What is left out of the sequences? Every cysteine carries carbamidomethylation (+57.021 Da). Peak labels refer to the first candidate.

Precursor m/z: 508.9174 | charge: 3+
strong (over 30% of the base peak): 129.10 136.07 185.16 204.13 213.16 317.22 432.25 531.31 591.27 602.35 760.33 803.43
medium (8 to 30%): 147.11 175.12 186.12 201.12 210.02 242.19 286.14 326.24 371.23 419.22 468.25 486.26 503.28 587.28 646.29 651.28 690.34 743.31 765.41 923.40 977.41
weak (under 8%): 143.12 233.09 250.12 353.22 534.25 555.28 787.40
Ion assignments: 147.11 (y_1 +K), 204.13 (y_2 +G), 317.22 (y_3 +L), 432.25 (y_4 +D), 531.31 (y_5 +V), 602.35 (y_6 +A), 765.41 (y_7 +Y), 242.19 (b_2 +KL), 371.23 (b_3 +E), 486.26 (b_4 +N[Deamidated]), 646.29 (b_5 +C), 760.33 (b_6 +N), 923.40 (b_7 +Y), 129.10 (y_1-18), 186.12 (y_2-18), 353.22 (b_3-18), 468.25 (b_4-18), 743.31 (b_6-17), 977.41 (b_8-17), 286.14 (int(AVD)), 136.07 (immonium Y)
Ranking:
1. KLEN[Deamidated]CNYAVDLGK (confidence 98%)
Modifications: deamidation on N4
Elemental formula: C65H105N17O23S
Mass error: +0.9 ppm
Matched intensity: 69%
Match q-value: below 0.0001
Source protein: Plastin-2 (Lcp1, Q61233)
Position in protein: 456-468
Organism: Mus musculus
Observed mass: 1523.730 Da

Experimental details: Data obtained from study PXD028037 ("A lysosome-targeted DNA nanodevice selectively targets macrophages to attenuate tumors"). Organism(s): Mus musculus. Digestion was done with trypsin. The peptide ions were fragmented by HCD; the mass spectrometer was Orbitrap Fusion Lumos.